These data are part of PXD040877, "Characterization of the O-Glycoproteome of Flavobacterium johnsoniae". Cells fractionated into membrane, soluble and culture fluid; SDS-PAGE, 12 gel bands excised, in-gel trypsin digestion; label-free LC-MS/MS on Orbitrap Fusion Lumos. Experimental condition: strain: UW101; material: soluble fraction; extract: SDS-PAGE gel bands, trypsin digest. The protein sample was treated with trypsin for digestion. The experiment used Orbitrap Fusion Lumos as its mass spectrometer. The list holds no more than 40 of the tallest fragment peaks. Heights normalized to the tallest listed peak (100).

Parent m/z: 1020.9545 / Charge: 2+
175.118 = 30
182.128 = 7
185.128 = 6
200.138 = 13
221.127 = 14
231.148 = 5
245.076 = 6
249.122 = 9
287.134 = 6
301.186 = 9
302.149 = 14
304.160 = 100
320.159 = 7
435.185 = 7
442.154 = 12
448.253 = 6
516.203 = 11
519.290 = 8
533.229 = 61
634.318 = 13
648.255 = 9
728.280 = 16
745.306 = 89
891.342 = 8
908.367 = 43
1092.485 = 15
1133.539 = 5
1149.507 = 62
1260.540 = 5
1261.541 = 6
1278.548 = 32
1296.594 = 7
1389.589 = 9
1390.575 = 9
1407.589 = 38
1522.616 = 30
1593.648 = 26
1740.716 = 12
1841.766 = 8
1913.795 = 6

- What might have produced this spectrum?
  1. KATFADEEGALYPDNDER [99%]

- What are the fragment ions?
  * 175.12 = y1
* 304.16 = y2
* 533.23 = y4
* 648.26 = y5
* 745.31 = y6
* 908.37 = y7
* 1092.49 = y9
* 1149.51 = y10
* 1278.55 = y11
* 1407.59 = y12
* 1522.62 = y13
* 1593.65 = y14
* 1740.72 = y15
* 1841.77 = y16
* 200.14 = b2
* 301.19 = b3
* 448.25 = b4
* 519.29 = b5
* 634.32 = b6
* 1133.54 = b11
* 1296.59 = b12
* 287.13 = y2-NH3
* 516.20 = y4-NH3
* 728.28 = y6-NH3
* 891.34 = y7-NH3
* 1260.54 = y11-H2O
* 1389.59 = y12-H2O
* 1390.58 = y12-NH3
* 182.13 = b2-H2O
* 185.13 = AL internal
* 221.13 = TF-CO internal
* 245.08 = DE internal
* 249.12 = TF internal
* 302.15 = ATF-H2O internal
* 320.16 = ATF internal
* 435.19 = TFAD internal
* 442.15 = PDND internal
* 1261.54 = y11-H2O M+1

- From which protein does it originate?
  starch synthase (Fjoh_0824, A5FLQ9), residues 103 to 120.